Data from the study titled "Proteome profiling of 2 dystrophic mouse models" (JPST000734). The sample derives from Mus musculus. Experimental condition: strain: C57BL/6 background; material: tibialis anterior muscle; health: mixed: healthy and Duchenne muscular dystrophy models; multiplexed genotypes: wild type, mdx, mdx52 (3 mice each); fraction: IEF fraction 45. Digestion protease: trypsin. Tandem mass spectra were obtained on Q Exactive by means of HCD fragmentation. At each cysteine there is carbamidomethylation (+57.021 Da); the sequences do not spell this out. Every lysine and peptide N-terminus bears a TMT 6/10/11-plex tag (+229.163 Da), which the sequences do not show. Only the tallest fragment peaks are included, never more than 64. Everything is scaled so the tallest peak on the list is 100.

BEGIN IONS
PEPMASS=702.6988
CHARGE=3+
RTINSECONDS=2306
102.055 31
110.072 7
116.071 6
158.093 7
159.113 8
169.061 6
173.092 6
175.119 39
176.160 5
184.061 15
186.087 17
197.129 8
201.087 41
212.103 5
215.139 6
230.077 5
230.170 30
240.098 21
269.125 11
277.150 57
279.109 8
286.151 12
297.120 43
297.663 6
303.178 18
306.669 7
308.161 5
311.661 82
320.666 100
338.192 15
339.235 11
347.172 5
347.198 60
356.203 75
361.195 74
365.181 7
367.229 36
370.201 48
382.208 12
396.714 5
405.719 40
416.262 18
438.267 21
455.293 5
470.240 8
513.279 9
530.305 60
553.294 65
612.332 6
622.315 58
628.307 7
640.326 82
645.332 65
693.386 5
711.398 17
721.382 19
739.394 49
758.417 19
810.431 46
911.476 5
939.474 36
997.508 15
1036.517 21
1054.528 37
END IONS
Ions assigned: 320.666 b4^2, 311.661 b4-H2O^2, 640.326 b4, 361.195 b5-H2O^2, 553.294 b3, 645.332 y5, 530.305 y4, 622.315 b4-H2O, 277.150 b3^2, 739.394 b5, 370.201 b5^2, 810.431 b6, 297.120 int(GE[Dehydrated]Q), 201.087 int(AE), 405.719 b6^2, 175.119 y1, 1054.528 y9, 939.474 b7, 367.229 b1, 102.055 Imm-E, 230.170 whole tag, 240.098 int(E[Dehydrated]Q), 1036.517 y9-H2O, 438.267 b2, 721.382 b5-H2O, 758.417 y6, 416.262 y3, 303.178 y2, 711.398 a5, 997.508 y8, 286.151 y2-NH3, 339.235 a1, 513.279 y4-NH3, 470.240 b7^2, 279.109 int(GE[Dehydrated]Q-H2O), 628.307 y5-NH3, 158.093 y1-NH3, 110.072 Imm-H, 173.092 int(AE-CO), 612.332 a4, 169.061 int(GE[Dehydrated]), 396.714 b6-H2O^2, 230.077 int(DN), 212.103 int(E[Dehydrated]Q-CO), 911.476 a7
Best candidate: HADSVAELGE[Dehydrated]QIDNLQR
Match confidence: 0.85
Modifications: dehydration on E10 | Calculated monoisotopic mass: 2105.0704 Da | Intensity explained: 83% | Cleavages seen: 15 of 16 | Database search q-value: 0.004 | Measured neutral mass: 2105.075 Da | Order not shown by the fragments: E10-Q11